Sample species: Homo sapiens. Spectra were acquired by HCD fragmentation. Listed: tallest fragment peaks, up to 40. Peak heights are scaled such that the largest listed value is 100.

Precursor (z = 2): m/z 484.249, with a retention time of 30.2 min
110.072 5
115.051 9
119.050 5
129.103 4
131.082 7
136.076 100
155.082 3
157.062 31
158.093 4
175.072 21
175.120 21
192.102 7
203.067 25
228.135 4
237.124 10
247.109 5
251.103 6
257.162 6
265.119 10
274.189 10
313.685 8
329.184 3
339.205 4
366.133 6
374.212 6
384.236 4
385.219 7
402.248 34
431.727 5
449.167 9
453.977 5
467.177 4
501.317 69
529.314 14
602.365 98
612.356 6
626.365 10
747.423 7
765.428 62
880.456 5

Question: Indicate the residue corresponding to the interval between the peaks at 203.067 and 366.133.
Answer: The gap comes to 163.066. The residue that fits is tyrosine (Y), residue mass 163.063.

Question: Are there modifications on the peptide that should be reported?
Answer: No, none.

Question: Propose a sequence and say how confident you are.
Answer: SDYTVQVR
P(correct): 0.99

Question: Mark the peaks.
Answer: [(136.076, "Imm-Y"), (602.365, "y5+"), (501.317, "y4+"), (765.428, "y6+"), (402.248, "y3+"), (203.067, "b2+"), (175.072, "a2+"), (175.120, "y1+"), (274.189, "y2+"), (265.119, "internal-YT"), (237.124, "internal-YT-CO"), (449.167, "b4-H2O+"), (747.423, "y6-H2O+"), (385.219, "y3-NH3+"), (366.133, "b3+"), (257.162, "y2-NH3+"), (374.212, "y6-H2O++"), (431.727, "y7-H2O++"), (247.109, "internal-YT-H2O"), (880.456, "y7+"), (384.236, "y3-H2O+"), (158.093, "y1-NH3+"), (228.135, "internal-VQ"), (467.177, "b4+"), (329.184, "internal-TVQ")]

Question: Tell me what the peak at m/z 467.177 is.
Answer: The ion b4+ gives the peak at m/z 467.177; it corresponds to the first 4 residues (SDYT), charge 1+.

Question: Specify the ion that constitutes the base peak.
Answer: Assignment for m/z 136.076: Imm-Y, i.e. the immonium ion of tyrosine.

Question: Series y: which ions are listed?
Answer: y1, y2, y3, y4, y5, y6 and y7.